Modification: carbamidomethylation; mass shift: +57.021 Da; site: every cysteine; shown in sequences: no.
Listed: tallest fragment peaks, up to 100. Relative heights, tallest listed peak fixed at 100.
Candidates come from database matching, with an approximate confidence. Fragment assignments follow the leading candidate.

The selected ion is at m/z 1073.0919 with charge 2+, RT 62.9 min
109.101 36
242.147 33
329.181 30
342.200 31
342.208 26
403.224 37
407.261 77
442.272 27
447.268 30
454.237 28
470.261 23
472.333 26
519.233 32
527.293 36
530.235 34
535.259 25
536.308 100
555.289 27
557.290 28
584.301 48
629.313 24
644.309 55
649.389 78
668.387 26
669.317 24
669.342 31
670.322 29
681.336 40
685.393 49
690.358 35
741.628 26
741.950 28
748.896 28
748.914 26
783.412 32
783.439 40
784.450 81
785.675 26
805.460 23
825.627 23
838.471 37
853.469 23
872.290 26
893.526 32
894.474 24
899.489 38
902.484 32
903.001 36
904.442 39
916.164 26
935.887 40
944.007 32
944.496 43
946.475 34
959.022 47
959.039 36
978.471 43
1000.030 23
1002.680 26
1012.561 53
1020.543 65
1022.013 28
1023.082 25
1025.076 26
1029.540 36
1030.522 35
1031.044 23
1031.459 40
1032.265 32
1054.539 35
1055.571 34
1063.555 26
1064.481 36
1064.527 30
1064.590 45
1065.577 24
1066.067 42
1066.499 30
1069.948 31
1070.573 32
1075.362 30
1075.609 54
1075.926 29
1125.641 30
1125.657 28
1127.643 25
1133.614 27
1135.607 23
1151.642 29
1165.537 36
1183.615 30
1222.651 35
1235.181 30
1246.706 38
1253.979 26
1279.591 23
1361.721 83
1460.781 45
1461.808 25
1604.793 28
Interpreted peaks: {"y3+ +FLK": 407.261, "y4+ +E": 536.308, "y5+ +I": 649.389, "y8+ +NQE": 1020.543, "y9+ +L": 1133.614, "y10+ +L": 1246.706, "y11+ +D": 1361.721, "y12+ +V": 1460.781, "y14++ +SK": 838.471, "y15++ +Q": 902.484, "y16++ +L": 959.039, "b3+ +VEL": 342.200, "b4+ +Q": 470.261, "b5+ +S": 557.290, "b6+ +K": 685.393, "b7+ +V": 784.450, "b8+ +D": 899.489, "b9+ +L": 1012.561, "b10+ +L": 1125.657, "b13++ +NQE": 748.896, "b17++": 1000.030, "b11-NH3+": 1222.651, "precursor-NH3++": 1064.590, "int LQS": 329.181}
Suggested sequence: VELQSKVDLLNQEIEFLK (confidence 0.99)
PTMs: none
Molecular formula: C97H161N23O31
Calculated monoisotopic mass: 2144.1729 Da
Precursor mass error: -1.7 ppm
Matched intensity: 32%
Bonds covered: 13 of 17
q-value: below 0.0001
Protein's organism: Homo sapiens
Precursor neutral mass: 2144.169 Da
Residues the ladder does not order: V1-E2, N11-E13, F16-L17

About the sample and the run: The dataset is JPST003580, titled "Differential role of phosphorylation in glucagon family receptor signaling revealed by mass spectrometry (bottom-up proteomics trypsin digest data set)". Sample origin: Homo sapiens. Sample details: strain: FreeStyle 293-F; material: cells; treatment: vehicle (DMSO); time: 10 min. Proteins were proteolysed with trypsin.